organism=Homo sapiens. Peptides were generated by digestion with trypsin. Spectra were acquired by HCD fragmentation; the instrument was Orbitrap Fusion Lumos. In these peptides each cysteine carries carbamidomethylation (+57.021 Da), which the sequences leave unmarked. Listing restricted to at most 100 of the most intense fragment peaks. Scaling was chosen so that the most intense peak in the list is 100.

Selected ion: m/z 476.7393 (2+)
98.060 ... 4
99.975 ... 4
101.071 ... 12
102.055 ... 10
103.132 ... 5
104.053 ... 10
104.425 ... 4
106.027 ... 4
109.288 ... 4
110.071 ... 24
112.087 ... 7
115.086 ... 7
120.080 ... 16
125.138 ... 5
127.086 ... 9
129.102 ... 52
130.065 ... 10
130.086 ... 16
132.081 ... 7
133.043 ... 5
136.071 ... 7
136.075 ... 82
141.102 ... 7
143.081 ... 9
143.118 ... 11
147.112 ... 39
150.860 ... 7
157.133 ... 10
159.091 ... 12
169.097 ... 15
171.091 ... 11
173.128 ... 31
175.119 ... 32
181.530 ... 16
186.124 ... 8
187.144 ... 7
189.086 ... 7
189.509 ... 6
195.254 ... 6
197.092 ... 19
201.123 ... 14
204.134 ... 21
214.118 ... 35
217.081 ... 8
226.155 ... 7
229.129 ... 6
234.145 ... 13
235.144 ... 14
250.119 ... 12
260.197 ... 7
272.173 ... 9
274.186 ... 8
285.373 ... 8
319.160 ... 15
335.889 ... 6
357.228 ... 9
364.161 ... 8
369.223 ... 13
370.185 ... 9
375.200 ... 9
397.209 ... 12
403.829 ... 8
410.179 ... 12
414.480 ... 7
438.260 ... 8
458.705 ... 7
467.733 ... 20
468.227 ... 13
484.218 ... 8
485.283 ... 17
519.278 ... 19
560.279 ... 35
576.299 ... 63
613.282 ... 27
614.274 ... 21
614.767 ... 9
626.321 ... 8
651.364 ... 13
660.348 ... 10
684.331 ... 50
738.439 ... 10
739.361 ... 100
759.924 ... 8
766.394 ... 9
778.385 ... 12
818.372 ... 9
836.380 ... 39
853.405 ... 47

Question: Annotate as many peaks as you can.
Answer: 147.112 -> y1, 204.134 -> y2, 319.160 -> y3, 519.278 -> y5, 576.299 -> y6, 739.361 -> y7, 370.185 -> y7^2+, 853.405 -> y8, 214.118 -> b2, 129.102 -> y1-18, 130.086 -> y1-17, 836.380 -> y8-17, 197.092 -> b2-17, 186.124 -> a2, 467.733 -> precursor-18^2+, 468.227 -> precursor-17^2+, 136.075 -> immonium Y

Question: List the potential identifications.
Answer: {"VNYGSLDGK": "near certain, 99%"}

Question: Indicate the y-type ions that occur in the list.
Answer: y1, y2, y3, y5, y6, y7 and y8.